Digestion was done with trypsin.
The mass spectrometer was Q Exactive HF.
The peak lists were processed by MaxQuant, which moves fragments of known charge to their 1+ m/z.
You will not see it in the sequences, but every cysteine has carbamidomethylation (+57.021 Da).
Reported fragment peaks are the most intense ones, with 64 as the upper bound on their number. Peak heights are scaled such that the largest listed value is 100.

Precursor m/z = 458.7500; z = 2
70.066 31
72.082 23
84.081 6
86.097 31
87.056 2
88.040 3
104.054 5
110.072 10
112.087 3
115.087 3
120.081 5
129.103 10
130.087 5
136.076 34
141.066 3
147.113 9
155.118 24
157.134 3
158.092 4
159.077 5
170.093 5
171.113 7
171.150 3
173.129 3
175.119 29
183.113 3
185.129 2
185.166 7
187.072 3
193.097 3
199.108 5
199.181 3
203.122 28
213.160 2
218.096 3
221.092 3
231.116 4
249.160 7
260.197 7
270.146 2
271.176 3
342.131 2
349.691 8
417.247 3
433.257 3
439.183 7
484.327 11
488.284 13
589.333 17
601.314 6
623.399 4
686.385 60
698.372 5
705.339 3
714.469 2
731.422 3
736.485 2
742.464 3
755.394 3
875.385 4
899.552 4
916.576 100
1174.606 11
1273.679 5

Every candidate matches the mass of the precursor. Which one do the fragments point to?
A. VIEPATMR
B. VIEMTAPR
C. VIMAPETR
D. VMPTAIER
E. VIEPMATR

D. The b and y ions that match come to 2 for A, 2 for B, 2 for C, 6 for D and 2 for E.

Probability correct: 0.98
Fragment annotation: 70.066 (Imm-P) | 72.082 (Imm-V) | 86.097 (Imm-L/I) | 104.054 (Imm-M) | 112.087 (Imm-R-NH3) | 158.092 (y1-NH3) | 175.119 (y1) | 203.122 (a2) | 231.116 (b2) | 270.146 (int. PTA) | 417.247 (y3) | 488.284 (y4) | 589.333 (y5) | 686.385 (y6)